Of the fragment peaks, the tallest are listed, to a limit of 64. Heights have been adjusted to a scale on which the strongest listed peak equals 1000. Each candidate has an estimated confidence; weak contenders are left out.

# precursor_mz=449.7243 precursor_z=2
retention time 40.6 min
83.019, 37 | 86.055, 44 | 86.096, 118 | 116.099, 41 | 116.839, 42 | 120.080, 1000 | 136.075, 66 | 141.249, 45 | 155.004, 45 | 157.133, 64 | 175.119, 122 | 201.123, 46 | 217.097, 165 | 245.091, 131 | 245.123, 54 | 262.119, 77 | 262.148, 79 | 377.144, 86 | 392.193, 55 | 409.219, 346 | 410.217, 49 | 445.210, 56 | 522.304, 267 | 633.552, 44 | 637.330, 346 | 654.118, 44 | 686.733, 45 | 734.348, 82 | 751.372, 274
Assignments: 86.096 [imm. L/I], 120.080 [imm. F], 175.119 [y1+], 245.091 [b2-NH3+], 245.123 [y2-NH3+], 262.119 [b2+], 262.148 [y2+], 377.144 [b3+], 392.193 [y3-NH3+], 409.219 [y3+], 522.304 [y4+], 637.330 [y5+], 734.348 [y6-NH3+], 751.372 [y6+]
Peptide candidates:
- FNDIFSR (0.99)
Modifications: none; Elemental formula: C41H59N11O12; Monoisotopic mass: 897.4345 Da; Precursor mass error: -0.5 ppm; Neutral mass: 897.434 Da; Residues the ladder does not order: none

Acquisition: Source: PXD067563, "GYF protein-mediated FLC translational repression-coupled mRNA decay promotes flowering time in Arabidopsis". Organism(s): Arabidopsis thaliana. Sample details: material: seedlings; time: 1 week old; genotype: gyf-1 complemented with pGYF1-GYF1-GFP; treatment: GFP-Trap pull-down; extract: GFP-Trap immunoprecipitate, on-bead digest. The enzyme used for digestion was trypsin. Note that the data were acquired on Orbitrap Eclipse with HCD fragmentation.